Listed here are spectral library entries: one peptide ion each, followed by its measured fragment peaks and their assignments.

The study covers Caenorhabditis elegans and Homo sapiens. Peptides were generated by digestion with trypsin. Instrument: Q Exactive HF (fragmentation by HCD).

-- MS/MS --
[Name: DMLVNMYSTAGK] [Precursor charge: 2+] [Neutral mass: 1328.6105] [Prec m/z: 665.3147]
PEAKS
101.07|13; 102.06|6; 104.05|6 <imm. M>; 110.07|22; 120.08|25; 129.10|22 <y1-H2O>; 130.09|11 <y1-NH3>; 136.08|29 <imm. Y>;
141.10|5; 147.11|23 <y1>; 157.06|5; 167.08|6; 169.10|4; 169.13|9; 171.08|30; 171.11|5;
173.13|5; 175.12|14; 177.10|6; 183.15|12; 185.09|5; 185.16|18 <LV-CO internal>; 186.09|4; 186.12|6 <y2-H2O>;
187.11|4 <y2-NH3>; 187.14|24; 197.13|6; 199.18|7; 201.12|8; 204.13|16 <y2>; 211.14|7; 213.09|5;
213.16|8 <LV internal>; 214.12|8 <VN internal>; 215.14|17; 218.10|4 <NM-CO internal>; 219.08|74 <a2>; 242.15|4; 244.16|5; 246.09|7 <NM internal>;
247.07|100 <b2>; 275.17|12 <y3>; 298.18|12; 316.19|7; 327.20|5 <LVN internal>; 328.12|4; 345.16|5 <VNM internal>; 360.16|27 <b3>;
376.22|13 <y4>; 409.15|6 <NMY internal>; 416.21|4; 451.23|7; 455.16|4; 463.25|16 <y5>; 548.33|5; 607.27|5;
626.31|17 <y6>; 757.35|7 <y7>; 854.38|4; 871.40|25 <y8>; 890.41|4; 901.46|11; 970.47|15 <y9>; 1083.55|5 <y10>
Reliability: 99%

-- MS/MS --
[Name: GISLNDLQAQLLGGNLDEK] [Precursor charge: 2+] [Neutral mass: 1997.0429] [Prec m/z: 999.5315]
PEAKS
143.12|24 <a2>; 147.11|12 <y1>; 171.11|26 <b2>; 173.13|22 <IS-CO internal>; 200.10|7 <QA internal>; 201.12|26 <IS internal>; 209.14|8; 228.13|10 <LN internal>;
229.09|7 <GGN internal>; 229.12|6 <DL internal>; 230.08|13 <ND internal>; 237.14|8; 240.13|36 <b3-H2O>; 242.15|13 <LQ internal>; 258.14|52 <b3>; 276.16|25 <y2>;
311.14|7; 313.19|8 <LQA internal>; 315.17|15 <SLN internal>; 325.22|8; 328.16|7 <QAQ internal>; 342.17|8; 343.16|29 <LND internal>; 353.22|12 <b4-H2O>;
357.18|6 <DLQ internal>; 391.18|28 <y3>; 394.17|6; 397.21|6; 412.18|10; 424.22|7; 430.19|24 <SLND internal>; 442.19|6;
457.20|6; 468.25|10 <b5-NH3>; 471.22|6 <NDLQ internal>; 498.25|8; 504.27|15 <y4>; 525.27|7; 542.26|6; 543.28|8;
555.28|6; 565.26|14; 570.29|7; 582.29|13 <b6-H2O>; 583.27|14 <b6-NH3>; 600.30|10 <b6>; 618.31|13 <y5>; 668.37|6;
675.33|27 <y6>; 696.35|6 <b7-NH3>; 732.35|100 <y7>; 743.43|8; 845.44|52 <y8>; 958.52|36 <y9>; 987.55|7; 1068.56|7 <y10-H2O>;
1069.55|19 <y10-NH3>; 1086.58|17 <y10>; 1157.62|56 <y11>; 1268.65|21 <y12-NH3>; 1285.68|23 <y12>; 1398.76|16 <y13>; 1513.79|13 <y14>; 1627.83|15 <y15>
Reliability: 99%